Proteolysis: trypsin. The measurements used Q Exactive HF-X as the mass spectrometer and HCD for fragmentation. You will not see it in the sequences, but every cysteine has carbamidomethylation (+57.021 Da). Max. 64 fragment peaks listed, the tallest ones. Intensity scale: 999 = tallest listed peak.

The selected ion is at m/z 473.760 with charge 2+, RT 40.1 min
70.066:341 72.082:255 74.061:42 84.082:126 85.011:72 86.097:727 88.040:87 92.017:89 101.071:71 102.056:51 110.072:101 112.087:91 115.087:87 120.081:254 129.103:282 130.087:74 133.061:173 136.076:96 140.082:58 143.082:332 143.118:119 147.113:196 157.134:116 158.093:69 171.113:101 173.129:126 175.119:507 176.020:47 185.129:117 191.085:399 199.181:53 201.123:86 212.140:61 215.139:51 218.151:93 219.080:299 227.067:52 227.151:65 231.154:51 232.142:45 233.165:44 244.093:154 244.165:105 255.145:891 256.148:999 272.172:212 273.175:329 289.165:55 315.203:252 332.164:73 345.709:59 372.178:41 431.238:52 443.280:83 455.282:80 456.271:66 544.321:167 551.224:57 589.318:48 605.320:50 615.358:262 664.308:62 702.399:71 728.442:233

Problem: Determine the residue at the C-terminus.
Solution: The residue is arginine (R).

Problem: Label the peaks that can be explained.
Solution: {"y1+": 175.119, "y3+": 431.238, "y4+": 544.321, "y5+": 615.358, "y6+": 728.442, "b2+": 219.080, "b3+": 332.164, "y1-NH3+": 158.093, "a2+": 191.085, "imm. L/I": 86.097, "imm. Q": 101.071, "imm. R-NH3": 112.087}

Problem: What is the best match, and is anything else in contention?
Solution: SMLALQQR (confidence 0.99)

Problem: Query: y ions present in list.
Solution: y1, y3, y4, y5 and y6.

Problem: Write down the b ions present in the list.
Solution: b2 and b3.

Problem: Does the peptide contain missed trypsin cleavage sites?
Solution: The peptide contains none.

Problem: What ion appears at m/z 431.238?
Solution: Assignment for m/z 431.238: y3+, i.e. the last 3 residues (QQR), charge 1+.